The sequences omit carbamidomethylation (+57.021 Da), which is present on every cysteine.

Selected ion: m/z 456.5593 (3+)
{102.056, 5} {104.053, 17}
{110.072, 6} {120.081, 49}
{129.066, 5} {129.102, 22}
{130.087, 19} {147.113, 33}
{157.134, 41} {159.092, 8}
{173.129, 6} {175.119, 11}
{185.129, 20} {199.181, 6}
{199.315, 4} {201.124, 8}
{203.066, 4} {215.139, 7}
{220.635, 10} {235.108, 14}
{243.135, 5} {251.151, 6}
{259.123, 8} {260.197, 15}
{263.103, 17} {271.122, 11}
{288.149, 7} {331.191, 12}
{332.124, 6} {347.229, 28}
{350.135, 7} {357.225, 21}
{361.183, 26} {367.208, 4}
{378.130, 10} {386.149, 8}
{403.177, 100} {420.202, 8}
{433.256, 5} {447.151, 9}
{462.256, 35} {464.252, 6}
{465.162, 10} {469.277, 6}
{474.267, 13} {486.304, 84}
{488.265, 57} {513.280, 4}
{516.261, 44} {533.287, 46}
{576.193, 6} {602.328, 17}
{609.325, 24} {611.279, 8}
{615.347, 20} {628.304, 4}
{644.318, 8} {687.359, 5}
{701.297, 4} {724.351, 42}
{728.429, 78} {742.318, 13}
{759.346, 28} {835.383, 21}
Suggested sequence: MRDIQDFDSLK
Probability correct: 50%
Could also be: MRDIQDFDSIK 50%
What each peak is, taking the likeliest candidate: 147.113 y_1, 260.197 y_2, 347.229 y_3, 462.256 y_4, 609.325 y_5, 724.351 y_6, 288.149 b_2, 403.177 b_3, 516.261 b_4, 644.318 b_5, 759.346 b_6, 611.279 b_10^2+, 129.102 y_1-H2O, 130.087 y_1-NH3, 835.383 y_7-NH3, 271.122 b_2-NH3, 386.149 b_3-NH3, 742.318 b_6-NH3, 488.265 a_4, 173.129 internal-SL-CO, 201.124 internal-SL, 203.066 internal-DS, 235.108 internal-DF-CO, 263.103 internal-DF, 332.124 internal-FDS-H2O, 350.135 internal-FDS, 378.130 internal-DFD, 465.162 internal-DFDS, 513.280 internal-RDIQ, 104.053 imm M, 120.081 imm F

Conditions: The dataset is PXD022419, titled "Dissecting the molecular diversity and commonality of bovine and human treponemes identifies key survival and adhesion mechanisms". Recorded for this sample: organism: Treponema phagedenis; material: cell pellet. Digestion of the proteins employed trypsin. The experiment used Q Exactive as its mass spectrometer.